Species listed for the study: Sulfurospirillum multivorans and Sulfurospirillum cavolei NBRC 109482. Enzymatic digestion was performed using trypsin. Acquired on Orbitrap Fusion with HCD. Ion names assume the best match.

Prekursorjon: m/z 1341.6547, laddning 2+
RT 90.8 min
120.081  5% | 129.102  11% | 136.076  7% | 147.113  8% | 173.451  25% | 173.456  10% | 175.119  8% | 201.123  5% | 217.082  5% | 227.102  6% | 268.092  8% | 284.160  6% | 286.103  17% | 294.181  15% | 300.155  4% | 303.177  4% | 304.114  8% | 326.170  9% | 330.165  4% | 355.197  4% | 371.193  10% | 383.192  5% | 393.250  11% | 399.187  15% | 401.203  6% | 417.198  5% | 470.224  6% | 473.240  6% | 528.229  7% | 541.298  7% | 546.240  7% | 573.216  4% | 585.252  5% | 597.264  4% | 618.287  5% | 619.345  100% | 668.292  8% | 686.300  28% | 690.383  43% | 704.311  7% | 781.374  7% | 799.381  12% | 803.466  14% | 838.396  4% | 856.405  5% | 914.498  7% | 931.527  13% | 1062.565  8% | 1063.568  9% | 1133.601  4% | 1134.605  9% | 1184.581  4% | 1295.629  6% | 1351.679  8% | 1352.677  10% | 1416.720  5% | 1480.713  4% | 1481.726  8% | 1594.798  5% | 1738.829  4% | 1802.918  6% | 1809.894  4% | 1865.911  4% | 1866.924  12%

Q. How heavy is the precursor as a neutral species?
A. Result 2681.295 Da; calc: (m/z − 1.00728) × 2.

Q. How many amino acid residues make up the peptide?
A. The peptide has 26 residues.

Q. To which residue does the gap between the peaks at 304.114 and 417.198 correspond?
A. The gap amounts to 113.084; the matching residue is leucine or isoleucine (L/I) at residue mass 113.084.

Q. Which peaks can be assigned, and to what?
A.
imm F: 120.081
y1-18: 129.102
y1: 147.113
internal SI: 201.123
b2: 217.082
internal PE: 227.102
b3-18: 286.103
y2: 294.181
internal IEG: 300.155
b3: 304.114
internal PEV: 326.170
internal SIE: 330.165
y3: 393.250
b4-18: 399.187
internal IEGT: 401.203
b4: 417.198
internal PEVF: 473.240
b5-18: 528.229
b5: 546.240
b6-18: 585.252
y5: 619.345
b7-18: 686.300
y6: 690.383
b7: 704.311
b8-18: 799.381
y7: 803.466
b9-18: 856.405
y8-17: 914.498
y8: 931.527
y9: 1062.565
y9+i: 1063.568
y10: 1133.601
b13-18: 1184.581
y12: 1351.679
y12+i: 1352.677
y13-64: 1416.720
y13: 1480.713
y13+i: 1481.726
y18: 1865.911

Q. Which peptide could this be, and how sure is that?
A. DTSIEGTIGGGTLEAM[Oxidation]AMQLAPEVFK
Match probability: 99%
Other contenders: none found